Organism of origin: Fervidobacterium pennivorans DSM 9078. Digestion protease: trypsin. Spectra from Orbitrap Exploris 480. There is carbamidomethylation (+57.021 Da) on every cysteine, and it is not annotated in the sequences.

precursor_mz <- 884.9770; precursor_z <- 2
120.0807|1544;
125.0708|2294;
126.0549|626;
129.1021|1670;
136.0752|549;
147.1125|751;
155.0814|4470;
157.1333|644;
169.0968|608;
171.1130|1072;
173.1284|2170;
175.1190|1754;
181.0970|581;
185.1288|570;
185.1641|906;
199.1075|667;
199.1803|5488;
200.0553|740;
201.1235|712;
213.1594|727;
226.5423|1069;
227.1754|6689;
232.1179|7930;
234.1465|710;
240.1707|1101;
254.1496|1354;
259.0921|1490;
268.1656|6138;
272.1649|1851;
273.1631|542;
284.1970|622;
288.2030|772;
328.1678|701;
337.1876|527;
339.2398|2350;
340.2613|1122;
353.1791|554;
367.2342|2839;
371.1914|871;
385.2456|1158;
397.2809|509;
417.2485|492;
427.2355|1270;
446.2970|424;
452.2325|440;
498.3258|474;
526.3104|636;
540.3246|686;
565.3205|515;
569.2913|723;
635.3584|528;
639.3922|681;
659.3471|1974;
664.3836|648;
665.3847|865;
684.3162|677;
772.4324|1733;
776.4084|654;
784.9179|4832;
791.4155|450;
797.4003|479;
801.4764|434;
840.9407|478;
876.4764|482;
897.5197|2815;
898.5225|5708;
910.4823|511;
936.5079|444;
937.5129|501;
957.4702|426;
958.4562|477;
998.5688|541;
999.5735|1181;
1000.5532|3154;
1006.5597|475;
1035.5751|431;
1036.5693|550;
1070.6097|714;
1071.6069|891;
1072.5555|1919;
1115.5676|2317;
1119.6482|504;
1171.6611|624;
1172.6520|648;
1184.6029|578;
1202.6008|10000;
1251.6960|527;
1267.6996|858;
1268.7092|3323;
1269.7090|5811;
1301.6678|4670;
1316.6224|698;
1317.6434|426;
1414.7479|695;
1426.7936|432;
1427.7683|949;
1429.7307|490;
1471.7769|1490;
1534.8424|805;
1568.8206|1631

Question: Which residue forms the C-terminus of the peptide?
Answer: R, arginine.

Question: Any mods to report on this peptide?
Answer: Nope.

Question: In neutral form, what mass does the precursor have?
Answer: 1767.939 Da, calculated as (m/z − 1.00728) × 2.

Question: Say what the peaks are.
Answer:
175.1190 → y1 +R
288.2030 → y2 +L
417.2485 → y3 +E
659.3471 → y5 +NQ
772.4324 → y6 +I
1115.5676 → y9 +DDL
1202.6008 → y10 +S
1301.6678 → y11 +V
1414.7479 → y12 +L
1471.7769 → y13 +G
1568.8206 → y14 +P
784.9179 → y14²⁺
201.1235 → b2 +SI
776.4084 → y14-NH3²⁺
337.1876 → b4-H2O
173.1284 → a2
268.1656 → internal IPG
353.1791 → internal QEL-H2O
367.2342 → internal PGLV
371.1914 → internal QEL
569.2913 → internal PGLVSD

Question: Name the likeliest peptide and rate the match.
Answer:
1. SIPGLVSDDLINQELR, 99%

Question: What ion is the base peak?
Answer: You are looking at y10 at m/z 1202.6008, which corresponds to the last 10 residues (SDDLINQELR), charge 1+.

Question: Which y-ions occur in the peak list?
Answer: y1, y2, y3, y5, y6, y9, y10, y11, y12, y13 and y14.